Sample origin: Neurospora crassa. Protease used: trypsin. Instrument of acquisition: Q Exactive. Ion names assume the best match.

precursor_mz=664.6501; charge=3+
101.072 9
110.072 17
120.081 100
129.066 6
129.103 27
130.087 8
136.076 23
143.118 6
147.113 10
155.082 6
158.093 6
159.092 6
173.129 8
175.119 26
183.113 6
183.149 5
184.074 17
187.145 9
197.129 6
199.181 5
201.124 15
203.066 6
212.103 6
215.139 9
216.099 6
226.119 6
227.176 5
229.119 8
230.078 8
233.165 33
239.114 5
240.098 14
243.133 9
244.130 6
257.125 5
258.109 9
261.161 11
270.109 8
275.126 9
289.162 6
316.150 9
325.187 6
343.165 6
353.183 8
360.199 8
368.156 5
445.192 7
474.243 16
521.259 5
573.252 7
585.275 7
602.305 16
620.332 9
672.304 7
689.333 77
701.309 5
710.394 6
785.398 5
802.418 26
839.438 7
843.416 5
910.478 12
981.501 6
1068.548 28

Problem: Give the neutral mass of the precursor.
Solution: Using (m/z − 1.00728) × 3, the mass is 1990.928 Da.

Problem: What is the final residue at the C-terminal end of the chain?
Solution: R = arginine.

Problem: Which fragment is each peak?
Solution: 120.08 immonium F, 689.33 y6, 233.17 int FL-CO, 802.42 y7, 175.12 y1, 474.24 y4, 602.31 y5, 201.12 int LS, 240.10 int EQ-H2O, 261.16 int FL, 316.15 b3, 243.13 int IE, 258.11 int EQ, 215.14 int IE-CO, 101.07 immonium Q, 230.08 int DN, 229.12 int DI, 360.20 y3, 173.13 int LS-CO, 445.19 b4, 573.25 b5, 672.30 y6-NH3, 585.28 y5-NH3, 203.07 b2, 216.10 int SQ, 183.11 int LS-H2O, 289.16 y2, 158.09 y1-NH3, 785.40 y7-NH3, 701.31 b6, 257.13 int QQ

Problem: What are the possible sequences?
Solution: SDIEQQLDNFLSQNANR
Confidence in the match: 0.99

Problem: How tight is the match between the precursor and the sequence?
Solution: We calculate m/z 664.6521, so the error is -3.0 ppm.

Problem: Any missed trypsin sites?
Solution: No missed sites.